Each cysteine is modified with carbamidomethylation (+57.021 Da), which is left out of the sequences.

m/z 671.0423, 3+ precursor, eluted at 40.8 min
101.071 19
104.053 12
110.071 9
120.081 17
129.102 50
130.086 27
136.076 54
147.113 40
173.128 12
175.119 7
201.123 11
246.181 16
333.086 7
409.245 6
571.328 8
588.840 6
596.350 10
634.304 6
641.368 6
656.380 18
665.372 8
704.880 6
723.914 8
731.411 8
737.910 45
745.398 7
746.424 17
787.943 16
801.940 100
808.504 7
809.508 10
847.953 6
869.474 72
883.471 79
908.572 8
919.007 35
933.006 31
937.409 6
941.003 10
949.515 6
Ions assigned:
147.113: y1+
246.181: y2+
409.245: y3+
704.880: y12++
949.515: y16++
201.123: b2+
571.328: b10++
656.380: b12++
737.910: b13++
801.940: b14++
883.471: b15++
933.006: b16++
129.102: y1-H2O+
130.086: y1-NH3+
847.953: y14-NH3++
941.003: y16-NH3++
173.128: a2+
665.372: precursor-NH3+++
101.071: imm Q
120.081: imm F
136.076: imm Y
Matches:
- ISVFRPGLRDVAYQYVK, probability 0.99
PTMs: none; Calculated monoisotopic mass: 2010.1051 Da; Precursor error: -0.0 ppm; Matched intensity: 69%; Cleavages seen: 9 of 16; Source protein: Single-stranded DNA-binding protein, mitochondrial (SSBP1, Q04837); Location: 87-103; Protein's organism: Homo sapiens; Observed mass: 2010.105 Da; Order not shown by the fragments: V3-R5, P6-D10, V11-A12

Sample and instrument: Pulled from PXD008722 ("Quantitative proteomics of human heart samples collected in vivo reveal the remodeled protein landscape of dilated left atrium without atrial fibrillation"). Species of origin: Homo sapiens. Sample conditions: material: right atrium biopsy; clinical group: mitral valve regurgitation; fraction: 6. Proteins were digested with trypsin. Recorded with HCD fragmentation (instrument: Q Exactive).